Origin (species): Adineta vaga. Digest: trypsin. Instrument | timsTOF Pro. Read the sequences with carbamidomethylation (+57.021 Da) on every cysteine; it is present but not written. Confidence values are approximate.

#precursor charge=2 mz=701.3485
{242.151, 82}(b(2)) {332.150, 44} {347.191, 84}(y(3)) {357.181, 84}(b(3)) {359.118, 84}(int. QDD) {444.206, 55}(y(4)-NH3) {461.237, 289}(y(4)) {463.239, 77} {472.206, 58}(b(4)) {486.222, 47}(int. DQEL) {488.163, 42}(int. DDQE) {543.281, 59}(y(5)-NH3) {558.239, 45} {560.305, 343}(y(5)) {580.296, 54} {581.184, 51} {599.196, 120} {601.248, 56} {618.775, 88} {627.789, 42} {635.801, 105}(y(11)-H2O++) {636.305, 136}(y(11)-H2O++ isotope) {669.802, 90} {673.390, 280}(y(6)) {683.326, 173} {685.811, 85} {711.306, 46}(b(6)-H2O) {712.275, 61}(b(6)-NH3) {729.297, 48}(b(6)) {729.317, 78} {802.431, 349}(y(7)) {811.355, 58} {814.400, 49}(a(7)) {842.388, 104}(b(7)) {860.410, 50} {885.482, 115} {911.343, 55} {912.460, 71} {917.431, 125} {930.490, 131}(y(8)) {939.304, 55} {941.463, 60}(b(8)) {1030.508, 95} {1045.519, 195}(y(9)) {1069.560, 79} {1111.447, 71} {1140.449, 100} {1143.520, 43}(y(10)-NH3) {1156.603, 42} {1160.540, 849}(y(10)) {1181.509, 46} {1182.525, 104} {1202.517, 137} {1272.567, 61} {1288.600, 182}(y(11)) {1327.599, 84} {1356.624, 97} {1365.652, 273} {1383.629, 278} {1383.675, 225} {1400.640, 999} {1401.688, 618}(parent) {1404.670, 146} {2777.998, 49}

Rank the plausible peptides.
LQDDQELVNAEK - very strong

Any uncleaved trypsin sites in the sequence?
Zero missed sites.

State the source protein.
phosphoenolpyruvate mutase (EDS130_LOCUS16539, A0A814JC21, Adineta ricciae), residues 303 to 314 (shared; other genes: 1).

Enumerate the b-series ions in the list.
b2, b3, b4, b6, b7 and b8.

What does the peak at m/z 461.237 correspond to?
The peak at m/z 461.237 is assigned to y(4), which represents the last 4 residues (NAEK), charge 1+.